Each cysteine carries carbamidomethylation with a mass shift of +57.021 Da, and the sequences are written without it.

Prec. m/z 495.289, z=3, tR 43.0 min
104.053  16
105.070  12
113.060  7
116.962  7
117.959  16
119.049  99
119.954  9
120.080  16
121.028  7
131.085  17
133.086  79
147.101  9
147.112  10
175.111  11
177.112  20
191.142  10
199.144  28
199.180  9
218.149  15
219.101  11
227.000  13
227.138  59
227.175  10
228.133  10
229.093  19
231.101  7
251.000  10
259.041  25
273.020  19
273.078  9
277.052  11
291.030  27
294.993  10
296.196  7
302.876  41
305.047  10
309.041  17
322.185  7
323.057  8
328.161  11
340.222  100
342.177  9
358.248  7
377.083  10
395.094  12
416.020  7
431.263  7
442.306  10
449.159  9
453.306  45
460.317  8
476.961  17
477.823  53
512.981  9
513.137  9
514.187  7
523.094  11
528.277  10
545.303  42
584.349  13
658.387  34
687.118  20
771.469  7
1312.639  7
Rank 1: [Delta:H(2)C(2)]-TVLIMELINNVAK
Assignment confidence: high, 90%
Modifications: an acetaldehyde adduct on the N-terminus
Calculated mass: 1482.8480 Da
Intensity explained: 34%
Cleavages seen: 10 of 12
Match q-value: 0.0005
Order taken from the database: T1-V2, N10-V11
Ions assigned:
104.053  16 <imm. M>
105.070  12 <n/a>
113.060  7 <n/a>
116.962  7 <n/a>
117.959  16 <n/a>
119.049  99 <n/a>
119.954  9 <n/a>
120.080  16 <n/a>
121.028  7 <n/a>
131.085  17 <n/a>
133.086  79 <n/a>
147.101  9 <n/a>
147.112  10 <y1>
175.111  11 <n/a>
177.112  20 <n/a>
191.142  10 <n/a>
199.144  28 <a2>
199.180  9 <n/a>
218.149  15 <y2>
219.101  11 <n/a>
227.000  13 <n/a>
227.138  59 <b2>
227.175  10 <n/a>
228.133  10 <n/a>
229.093  19 <n/a>
231.101  7 <n/a>
251.000  10 <n/a>
259.041  25 <n/a>
273.020  19 <n/a>
273.078  9 <n/a>
277.052  11 <n/a>
291.030  27 <n/a>
294.993  10 <n/a>
296.196  7 <n/a>
302.876  41 <n/a>
305.047  10 <n/a>
309.041  17 <n/a>
322.185  7 <n/a>
323.057  8 <n/a>
328.161  11 <int NNV>
340.222  100 <b3>
342.177  9 <int INN>
358.248  7 <n/a>
377.083  10 <n/a>
395.094  12 <n/a>
416.020  7 <n/a>
431.263  7 <y4>
442.306  10 <n/a>
449.159  9 <n/a>
453.306  45 <b4>
460.317  8 <n/a>
476.961  17 <n/a>
477.823  53 <n/a>
512.981  9 <n/a>
513.137  9 <n/a>
514.187  7 <n/a>
523.094  11 <n/a>
528.277  10 <y5-17>
545.303  42 <y5>
584.349  13 <b5>
658.387  34 <y6>
687.118  20 <n/a>
771.469  7 <y7>
1312.639  7 <n/a>

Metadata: Sample source (organism): Mus musculus. Sample details: treatment: anti-DBT antibody pull-down. Digestion protease: trypsin. Spectra were recorded on Q Exactive using HCD fragmentation.